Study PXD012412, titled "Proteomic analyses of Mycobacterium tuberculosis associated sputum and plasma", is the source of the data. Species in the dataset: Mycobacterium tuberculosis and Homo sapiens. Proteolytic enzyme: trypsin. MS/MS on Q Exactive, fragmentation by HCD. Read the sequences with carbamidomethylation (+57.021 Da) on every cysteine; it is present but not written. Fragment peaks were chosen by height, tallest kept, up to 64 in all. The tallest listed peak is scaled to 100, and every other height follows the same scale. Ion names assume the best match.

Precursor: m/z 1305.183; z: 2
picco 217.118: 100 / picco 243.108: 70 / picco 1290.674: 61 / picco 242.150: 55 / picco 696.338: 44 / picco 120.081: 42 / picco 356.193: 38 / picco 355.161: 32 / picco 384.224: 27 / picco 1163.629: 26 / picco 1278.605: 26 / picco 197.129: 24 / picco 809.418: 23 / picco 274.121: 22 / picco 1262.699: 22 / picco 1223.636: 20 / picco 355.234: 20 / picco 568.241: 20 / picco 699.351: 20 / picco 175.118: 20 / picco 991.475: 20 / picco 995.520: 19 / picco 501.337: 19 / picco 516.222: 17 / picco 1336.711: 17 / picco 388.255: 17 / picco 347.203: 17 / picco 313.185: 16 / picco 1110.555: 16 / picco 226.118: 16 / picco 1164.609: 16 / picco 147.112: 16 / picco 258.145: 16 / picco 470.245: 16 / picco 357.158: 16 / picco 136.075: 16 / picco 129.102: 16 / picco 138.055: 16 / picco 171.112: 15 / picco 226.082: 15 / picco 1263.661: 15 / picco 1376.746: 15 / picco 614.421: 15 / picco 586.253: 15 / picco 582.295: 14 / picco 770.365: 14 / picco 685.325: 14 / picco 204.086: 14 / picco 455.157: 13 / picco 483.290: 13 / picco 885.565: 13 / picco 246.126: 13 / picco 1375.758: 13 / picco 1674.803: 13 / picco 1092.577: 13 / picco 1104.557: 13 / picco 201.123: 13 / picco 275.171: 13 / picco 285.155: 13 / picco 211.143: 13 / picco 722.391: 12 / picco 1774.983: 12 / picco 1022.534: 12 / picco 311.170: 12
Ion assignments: y1 at 175.118; y4 at 470.245; y6 at 696.338; y7 at 809.418; y9 at 995.520; y10 at 1110.555; y11 at 1223.636; y12 at 1336.711; b2 at 171.112; b3 at 242.150; internal AAVL at 355.234; imm(F) at 120.081
Ranking:
- VAAVLSPEEFMVLLDSVLPESAHR (0.90)
Modified residues: none | Formula: C117H189N29O36S | Theoretical neutral mass: 2608.3571 Da | Cleavages seen: 10 of 23 | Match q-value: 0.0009 | Protein's organism: Homo sapiens | Precursor neutral mass: 2608.351 Da | Peptide ends: one end was not made by the enzyme